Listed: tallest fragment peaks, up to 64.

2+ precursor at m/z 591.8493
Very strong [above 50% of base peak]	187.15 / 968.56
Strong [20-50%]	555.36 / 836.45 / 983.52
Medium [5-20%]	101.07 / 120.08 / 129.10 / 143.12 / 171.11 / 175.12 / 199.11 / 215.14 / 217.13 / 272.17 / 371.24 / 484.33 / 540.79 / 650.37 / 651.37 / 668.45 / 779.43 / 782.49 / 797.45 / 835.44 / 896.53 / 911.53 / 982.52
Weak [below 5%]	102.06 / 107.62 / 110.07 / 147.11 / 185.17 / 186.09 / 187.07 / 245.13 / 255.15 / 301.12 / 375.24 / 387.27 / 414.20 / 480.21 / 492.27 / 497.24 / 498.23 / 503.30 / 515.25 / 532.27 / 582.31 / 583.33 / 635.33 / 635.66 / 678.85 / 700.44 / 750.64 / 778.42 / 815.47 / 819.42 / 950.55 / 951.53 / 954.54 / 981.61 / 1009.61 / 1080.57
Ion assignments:
175.12,y1 +R
272.17,y2 +P
371.24,y3 +V
484.33,y4 +I
555.36,y5 +A
668.45,y6 +I
782.49,y7 +N
968.56,y9 +GE
215.14,b2 +TI
515.25,b5 +GEN
255.15,y2-NH3
950.55,y9-H2O
951.53,y9-NH3
497.24,b5-H2O
498.23,b5-NH3
187.15,a2
143.12,IG-CO internal
171.11,IG internal
187.07,GE internal
301.12,GEN internal
414.20,IGEN internal
102.06,immonium E
Putative peptide: TIGENIAIVPR
Confidence: 0.99
Alternatives: none
Mods: none
Formula: C52H91N15O16
Precursor mass error: +6.1 ppm
Intensity explained: 58%
Bond coverage: 8 of 10
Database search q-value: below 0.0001
Measured neutral mass: 1181.684 Da
Order not fixed by the main ion series: T1-I2, G3-E4
Probable second peptide in the scan: TPFGQFQTVR, 2+, precursor 590.81. Ions: b2 199.11, y3 375.24, y4 503.30, y5 650.37, y6 778.42, y7 835.44, y8 982.52

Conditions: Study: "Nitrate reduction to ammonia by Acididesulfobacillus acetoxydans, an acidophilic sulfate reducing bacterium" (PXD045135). Organism of origin: Acididesulfobacillus acetoxydans. Sample conditions: strain: DSM 29876; material: cells; medium: anoxic basal medium with glycerol and yeast extract; time: mid-exponential phase; treatment: sulfate as electron acceptor (20 mM sulfate). The protease here was trypsin. Precursors were fragmented using HCD; instrument: Orbitrap Exploris 480.